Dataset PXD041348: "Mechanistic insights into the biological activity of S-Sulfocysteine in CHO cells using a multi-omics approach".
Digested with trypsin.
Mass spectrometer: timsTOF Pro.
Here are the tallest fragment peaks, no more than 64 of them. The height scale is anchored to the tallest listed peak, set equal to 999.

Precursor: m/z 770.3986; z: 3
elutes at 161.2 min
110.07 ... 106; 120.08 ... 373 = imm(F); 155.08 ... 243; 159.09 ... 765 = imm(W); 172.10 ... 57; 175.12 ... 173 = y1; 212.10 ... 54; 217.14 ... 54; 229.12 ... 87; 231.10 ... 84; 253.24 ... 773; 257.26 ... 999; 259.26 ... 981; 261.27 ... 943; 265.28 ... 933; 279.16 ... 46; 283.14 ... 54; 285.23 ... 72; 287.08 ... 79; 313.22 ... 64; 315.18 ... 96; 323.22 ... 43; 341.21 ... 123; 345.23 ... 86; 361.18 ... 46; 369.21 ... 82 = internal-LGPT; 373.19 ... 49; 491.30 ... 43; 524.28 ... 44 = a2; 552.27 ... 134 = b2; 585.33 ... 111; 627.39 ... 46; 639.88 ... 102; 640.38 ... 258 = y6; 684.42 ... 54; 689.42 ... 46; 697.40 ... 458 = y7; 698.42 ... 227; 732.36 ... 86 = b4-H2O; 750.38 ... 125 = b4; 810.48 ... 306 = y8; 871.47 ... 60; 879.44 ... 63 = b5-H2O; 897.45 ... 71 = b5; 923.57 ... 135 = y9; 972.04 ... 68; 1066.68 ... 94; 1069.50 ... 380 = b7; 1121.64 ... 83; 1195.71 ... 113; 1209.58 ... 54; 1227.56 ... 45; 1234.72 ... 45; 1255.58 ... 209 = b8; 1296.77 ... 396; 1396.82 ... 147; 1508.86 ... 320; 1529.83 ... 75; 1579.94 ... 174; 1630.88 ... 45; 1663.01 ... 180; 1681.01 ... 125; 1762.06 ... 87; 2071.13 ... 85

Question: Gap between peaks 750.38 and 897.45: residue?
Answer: The residue matching the gap of 147.07 is phenylalanine (F), residue mass 147.07.

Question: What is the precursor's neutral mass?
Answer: Subtract 1.00728 from the m/z and multiply the result by 3: 2308.174 Da.

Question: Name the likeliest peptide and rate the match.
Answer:
1. (+304.21)-SC(+57.02)PTFGDWMLLGPTPGLR (0.99)

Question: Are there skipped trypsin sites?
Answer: Count: 0.